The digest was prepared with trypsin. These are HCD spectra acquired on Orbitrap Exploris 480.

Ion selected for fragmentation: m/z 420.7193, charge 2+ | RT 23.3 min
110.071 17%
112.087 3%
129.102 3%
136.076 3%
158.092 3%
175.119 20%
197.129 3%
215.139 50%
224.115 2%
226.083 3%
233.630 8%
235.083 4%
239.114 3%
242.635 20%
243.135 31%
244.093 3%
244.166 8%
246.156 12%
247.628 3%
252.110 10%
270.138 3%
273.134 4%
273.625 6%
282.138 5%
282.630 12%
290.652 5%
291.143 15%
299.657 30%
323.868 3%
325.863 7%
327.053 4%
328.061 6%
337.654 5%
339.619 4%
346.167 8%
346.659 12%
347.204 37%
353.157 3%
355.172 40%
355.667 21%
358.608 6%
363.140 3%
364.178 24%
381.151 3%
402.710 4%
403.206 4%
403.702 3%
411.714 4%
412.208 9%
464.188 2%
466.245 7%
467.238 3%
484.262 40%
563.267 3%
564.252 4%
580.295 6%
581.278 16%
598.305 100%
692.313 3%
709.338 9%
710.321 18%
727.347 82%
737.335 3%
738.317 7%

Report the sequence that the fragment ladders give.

Given a precursor m/z of 420.7193 and a charge of 2+, the neutral mass equals 839.424 Da.

Beginning at water plus a proton (19.018), read the y ions from the C-terminus:
y1 175.119: +156.101 = R
y2 246.156: +71.037 = A
y3 347.204: +101.048 = T
y4 484.262: +137.058 = H
y5 598.305: +114.043 = N
y6 727.347: +129.042 = E
Subtracting the last y ion from MH+: 113.08 = L/I

It matches IENHTAR, which is 839.425 Da by calculation. The ladders do not distinguish L from I.

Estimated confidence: 99%
Fragment matches: 110.071: imm(H), 112.087: imm(R-NH3), 158.092: y1-NH3, 175.119: y1, 215.139: a2, 224.115: internal NH-CO, 226.083: internal EN-H2O, 233.630: y4-H2O^2, 239.114: internal HT, 242.635: y4^2, 243.135: b2, 244.093: internal EN, 246.156: y2, 252.110: internal NH, 290.652: y5-H2O^2, 291.143: y5-NH3^2, 299.657: y5^2, 347.204: y3, 353.157: internal NHT, 355.172: y6-H2O^2, 355.667: y6-NH3^2, 363.140: internal ENH-H2O, 364.178: y6^2, 381.151: internal ENH, 411.714: prec-H2O^2, 412.208: prec-NH3^2, 467.238: y4-NH3, 484.262: y4, 580.295: y5-H2O, 581.278: y5-NH3, 598.305: y5, 709.338: y6-H2O, 710.321: y6-NH3, 727.347: y6